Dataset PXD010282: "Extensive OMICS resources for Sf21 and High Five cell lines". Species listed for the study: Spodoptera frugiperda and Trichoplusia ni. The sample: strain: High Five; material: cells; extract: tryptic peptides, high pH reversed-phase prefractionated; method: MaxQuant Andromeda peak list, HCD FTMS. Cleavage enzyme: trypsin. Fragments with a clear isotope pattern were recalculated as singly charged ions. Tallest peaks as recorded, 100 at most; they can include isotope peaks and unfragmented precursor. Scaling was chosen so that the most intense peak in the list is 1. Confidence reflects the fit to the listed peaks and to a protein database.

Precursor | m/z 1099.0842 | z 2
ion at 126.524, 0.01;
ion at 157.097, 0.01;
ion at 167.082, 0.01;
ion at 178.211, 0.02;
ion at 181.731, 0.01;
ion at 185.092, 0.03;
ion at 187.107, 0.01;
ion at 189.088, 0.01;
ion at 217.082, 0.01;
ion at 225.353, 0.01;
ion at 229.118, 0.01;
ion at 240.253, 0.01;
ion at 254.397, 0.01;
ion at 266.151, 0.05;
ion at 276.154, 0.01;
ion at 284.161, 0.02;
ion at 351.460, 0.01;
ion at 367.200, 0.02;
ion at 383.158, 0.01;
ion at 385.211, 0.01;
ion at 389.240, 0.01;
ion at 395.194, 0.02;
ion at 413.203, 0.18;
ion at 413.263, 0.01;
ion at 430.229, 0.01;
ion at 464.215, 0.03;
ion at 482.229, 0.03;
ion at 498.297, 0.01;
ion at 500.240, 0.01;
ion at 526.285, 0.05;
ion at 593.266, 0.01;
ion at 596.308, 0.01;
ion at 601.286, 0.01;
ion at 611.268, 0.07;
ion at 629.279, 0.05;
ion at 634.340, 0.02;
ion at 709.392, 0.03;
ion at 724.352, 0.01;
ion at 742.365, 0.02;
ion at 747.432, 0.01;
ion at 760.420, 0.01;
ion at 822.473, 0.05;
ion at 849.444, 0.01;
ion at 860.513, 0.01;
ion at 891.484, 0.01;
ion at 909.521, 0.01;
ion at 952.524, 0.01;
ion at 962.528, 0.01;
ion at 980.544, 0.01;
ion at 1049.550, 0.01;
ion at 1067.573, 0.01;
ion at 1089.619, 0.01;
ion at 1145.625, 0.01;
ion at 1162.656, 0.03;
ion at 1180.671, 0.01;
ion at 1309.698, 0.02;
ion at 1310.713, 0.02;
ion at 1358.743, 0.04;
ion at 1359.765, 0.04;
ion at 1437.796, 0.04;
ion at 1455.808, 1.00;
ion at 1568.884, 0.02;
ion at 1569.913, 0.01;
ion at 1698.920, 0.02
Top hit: SEPSVEIPPTATQLLSASIEK
How sure: probable, 85%
Alternatives: SEPVSEIPPTATQLLSASIEK [outside chance, 5%]
Modified residues: none
Chemical formula: C96H161N23O35
Mass error: +0.6 ppm
Bonds covered: 11 of 20
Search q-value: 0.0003
Protein: Eukaryotic translation initiation factor 4 gamma 3 isoform X1 (LOC113495640, A0A7E5VPR5)
Peak labels (top candidate): 157.10 int. PS-CO, 167.08 int. PS-H2O, 185.09 int. PS, 187.11 int. SV, 189.09 a2, 217.08 b2, 229.12 int. VE, 266.15 int. PSV-H2O, 276.15 y2, 284.16 int. PSV, 367.20 int. PPTA, 383.16 b4-H2O, 389.24 y3, 413.20 int. EPSV, 482.23 b5-H2O, 500.24 b5, 526.29 int. PSVEI, 601.29 a6, 611.27 b6-H2O, 629.28 b6, 634.34 y6, 724.35 b7-H2O, 742.37 b7, 747.43 y7, 860.51 y8, 1089.62 y10, 1358.74 y13, 1437.80 y14-H2O, 1455.81 y14, 1568.88 y15